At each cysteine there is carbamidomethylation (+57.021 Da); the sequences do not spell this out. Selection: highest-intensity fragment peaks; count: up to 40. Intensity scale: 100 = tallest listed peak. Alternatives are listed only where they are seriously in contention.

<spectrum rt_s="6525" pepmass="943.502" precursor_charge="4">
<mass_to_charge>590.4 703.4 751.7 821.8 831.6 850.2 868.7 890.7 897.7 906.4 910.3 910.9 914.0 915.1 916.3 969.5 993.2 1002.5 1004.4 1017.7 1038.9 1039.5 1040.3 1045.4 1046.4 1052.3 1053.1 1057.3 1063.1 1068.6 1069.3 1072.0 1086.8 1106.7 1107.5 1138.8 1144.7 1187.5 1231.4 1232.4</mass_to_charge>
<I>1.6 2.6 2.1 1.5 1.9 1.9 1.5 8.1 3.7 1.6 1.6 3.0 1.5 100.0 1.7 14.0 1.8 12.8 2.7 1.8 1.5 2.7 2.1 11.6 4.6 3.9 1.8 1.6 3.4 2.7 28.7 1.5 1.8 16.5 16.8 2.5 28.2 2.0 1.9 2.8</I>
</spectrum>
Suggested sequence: DPKILAEVSENLGAAMVGRSVSSLEEKEKLATRGW - good, 90%
Mods: none | Formula: C163H272N46O54S | Calculated monoisotopic mass: 3769.9673 Da | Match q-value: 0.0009 | Protein match: Probable pyridoxal 5'-phosphate synthase subunit PDX1 (snz1, O14027) | Location: 262-296 | Order taken from the database: D1-K3, L5-A6, S9-K29, L30-W35
Labelled peaks: 703.4 is y6; 969.5 is y27+++; 1002.5 is y28+++; 1045.4 is y29+++; 1069.3 is b21++ or y30+++; 1106.7 is y31+++; 1144.7 is y32+++

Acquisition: Derived from Schizosaccharomyces pombe OY26. Conditions of this sample: strain: oy26; material: whole cell lysate; extract: in-gel digest with AspN. The protease here was Asp-N. Acquisition details: instrument LTQ Orbitrap Elite, fragmentation CID. Low-resolution MS/MS; allow 0.5 m/z on fragment masses.